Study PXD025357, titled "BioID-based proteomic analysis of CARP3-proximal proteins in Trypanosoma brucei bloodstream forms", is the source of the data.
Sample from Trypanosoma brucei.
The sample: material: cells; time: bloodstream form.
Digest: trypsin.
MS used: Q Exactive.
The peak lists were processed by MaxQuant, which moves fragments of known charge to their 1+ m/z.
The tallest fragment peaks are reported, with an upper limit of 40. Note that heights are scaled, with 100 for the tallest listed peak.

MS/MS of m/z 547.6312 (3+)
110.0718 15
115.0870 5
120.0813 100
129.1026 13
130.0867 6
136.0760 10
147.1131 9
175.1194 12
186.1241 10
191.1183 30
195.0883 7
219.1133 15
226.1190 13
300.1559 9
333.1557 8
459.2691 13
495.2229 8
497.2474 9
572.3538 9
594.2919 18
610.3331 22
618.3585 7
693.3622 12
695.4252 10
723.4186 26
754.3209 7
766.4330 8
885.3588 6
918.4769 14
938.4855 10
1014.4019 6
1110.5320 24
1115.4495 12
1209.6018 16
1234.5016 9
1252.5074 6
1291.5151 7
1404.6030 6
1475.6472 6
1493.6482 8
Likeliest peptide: NRPELLPQVVTSC(cam)K
Reliability: firm, 99%
Chemical formula: C70H121N21O22S | Calculated monoisotopic mass: 1639.8716 Da | Error: +0.1 ppm | Share of listed intensity explained: 27% | Backbone bonds with an ion: 7 of 13 | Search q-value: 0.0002 | Species: Trypanosoma brucei | Order not fixed by the main ion series: N1-E4, P7-Q8, T11-C13
Peak annotations: 147.1131 -> y1 | 495.2229 -> y4 | 594.2919 -> y5 | 693.3622 -> y6 | 918.4769 -> y8 | 497.2474 -> b4 | 610.3331 -> b5 | 723.4186 -> b6 | 129.1026 -> y1-H2O | 130.0867 -> y1-NH3 | 695.4252 -> a6